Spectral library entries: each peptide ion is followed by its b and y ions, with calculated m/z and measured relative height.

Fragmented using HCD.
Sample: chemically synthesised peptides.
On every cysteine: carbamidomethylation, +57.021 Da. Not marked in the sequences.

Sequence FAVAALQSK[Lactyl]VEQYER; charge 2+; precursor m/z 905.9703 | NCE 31
```
- 175.119[600] = y1
- 219.113[999] = b2
- 304.162[142] = y2
- 318.181[388] = b3
- 389.218[391] = b4
- 460.255[339] = b5
- 467.225[232] = y3
- 573.340[344] = b6
- 595.283[209] = y4
- 676.346[43] = y10²⁺
- 701.398[32] = b7
- 724.326[241] = y5
- 823.394[372] = y6
- 832.436[88] = y14²⁺
- 988.546[5] = b9
- 1023.511[117] = y7
- 1087.615[37] = b10
- 1110.543[916] = y8
- 1238.601[649] = y9
- 1344.716[4] = b12
- 1351.685[516] = y10
- 1422.722[395] = y11
- 1493.759[396] = y12
- 1592.828[75] = y13
```

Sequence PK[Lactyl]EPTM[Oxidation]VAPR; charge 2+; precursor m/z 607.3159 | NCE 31
```
- 175.119[264] = y1
- 272.172[272] = y2
- 298.176[955] = b2
- 343.209[101] = y3
- 345.684[37] = y6²⁺
- 394.210[100] = y7²⁺
- 427.219[832] = b3
- 442.277[78] = y4
- 524.271[8] = b4
- 558.790[47] = y9²⁺
- 589.313[153] = y5
- 690.360[54] = y6
- 787.413[999] = y7
- 916.456[660] = y8
- 942.460[13] = b8
- 1039.513[4] = b9
- 1116.572[203] = y9
```

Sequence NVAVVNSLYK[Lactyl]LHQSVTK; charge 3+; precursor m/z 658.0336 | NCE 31
```
- 147.113[999] = y1
- 214.119[196] = b2
- 248.160[27] = y2
- 285.156[121] = b3
- 347.229[4] = y3
- 434.261[35] = y4
- 562.320[23] = y5
- 588.325[3] = y9²⁺
- 637.361[14] = b11²⁺
- 688.383[20] = y11²⁺
- 699.378[17] = y6
- 745.404[52] = y12²⁺
- 794.938[45] = y13²⁺
- 812.462[65] = y7
- 844.473[6] = y14²⁺
- 879.991[145] = y15²⁺
- 913.494[5] = b16²⁺
- 1012.579[30] = y8
- 1175.642[37] = y9
- 1288.726[12] = y10
- 1489.801[37] = y12
```

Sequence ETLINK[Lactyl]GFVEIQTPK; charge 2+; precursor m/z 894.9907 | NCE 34
```
- 147.113[172] = y1
- 231.098[356] = b2
- 244.166[571] = y2
- 344.182[394] = b3
- 345.213[311] = y3
- 457.266[52] = b4
- 473.272[224] = y4
- 571.309[78] = b5
- 586.356[239] = y5
- 715.398[383] = y6
- 723.404[65] = y12²⁺
- 771.425[73] = b6
- 814.467[240] = y7
- 961.535[208] = y8
- 975.515[38] = b8
- 1018.557[999] = y9
- 1218.673[316] = y10
- 1316.710[94] = b11
- 1332.716[552] = y11
- 1445.800[77] = y12
```

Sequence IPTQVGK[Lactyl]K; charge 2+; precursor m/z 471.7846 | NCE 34
```
- 147.113[139] = y1
- 211.144[80] = b2
- 312.192[23] = b3
- 347.229[102] = y2
- 366.716[30] = y6²⁺
- 404.250[325] = y3
- 415.243[999] = y7²⁺
- 440.250[20] = b4
- 503.319[343] = y4
- 596.340[14] = b6
- 631.377[280] = y5
- 732.425[682] = y6
- 829.478[538] = y7
```